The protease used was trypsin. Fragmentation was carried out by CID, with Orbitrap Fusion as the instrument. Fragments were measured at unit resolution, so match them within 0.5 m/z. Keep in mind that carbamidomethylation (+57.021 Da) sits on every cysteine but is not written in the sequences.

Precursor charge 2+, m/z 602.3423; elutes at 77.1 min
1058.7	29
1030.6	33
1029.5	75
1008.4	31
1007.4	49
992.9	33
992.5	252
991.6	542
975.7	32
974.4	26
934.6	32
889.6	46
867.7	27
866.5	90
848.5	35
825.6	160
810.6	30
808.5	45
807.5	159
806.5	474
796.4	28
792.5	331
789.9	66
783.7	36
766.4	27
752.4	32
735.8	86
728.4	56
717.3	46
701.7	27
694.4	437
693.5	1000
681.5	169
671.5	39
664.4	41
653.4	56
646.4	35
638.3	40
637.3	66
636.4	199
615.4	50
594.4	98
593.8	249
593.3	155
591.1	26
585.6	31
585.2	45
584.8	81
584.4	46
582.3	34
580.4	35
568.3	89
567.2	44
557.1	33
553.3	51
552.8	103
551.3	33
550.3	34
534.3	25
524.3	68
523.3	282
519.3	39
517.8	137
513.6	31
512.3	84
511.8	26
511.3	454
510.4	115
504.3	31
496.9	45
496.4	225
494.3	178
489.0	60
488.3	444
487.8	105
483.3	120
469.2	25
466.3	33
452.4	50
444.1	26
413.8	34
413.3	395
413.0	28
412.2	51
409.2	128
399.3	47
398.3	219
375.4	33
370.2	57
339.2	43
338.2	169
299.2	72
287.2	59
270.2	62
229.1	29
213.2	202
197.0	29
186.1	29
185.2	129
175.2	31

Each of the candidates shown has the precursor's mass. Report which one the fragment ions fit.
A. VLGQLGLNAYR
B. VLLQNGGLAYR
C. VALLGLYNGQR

Choice A (VLGQLGLNAYR).

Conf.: confident
Peaks accounted for:
ion	m/z
y(1)	175.2
a(2)	185.2
b(2)	213.2
b(3)	270.2
y(2)	338.2
a(4)	370.2
b(4)	398.3
b(4) isotope	399.3
y(3)	409.2
a(5)	483.3
b(5)-NH3	494.3
y(9)++	496.4
b(5)	511.3
y(4)	523.3
y(4) isotope	524.3
b(6)-H2O	550.3
y(10)++	552.8
b(6)	568.3
parent-H2O++	593.3
y(5)	636.4
y(5) isotope	637.3
a(7)	653.4
b(7)-NH3	664.4
b(7)	681.5
y(6)	693.5
y(6) isotope	694.4
y(7)	806.5
y(7) isotope	807.5
b(9)-H2O	848.5
b(9)	866.5
b(9) isotope	867.7
y(8)	934.6
y(9)	991.6
y(9) isotope	992.5
b(10)	1029.5
b(10) isotope	1030.6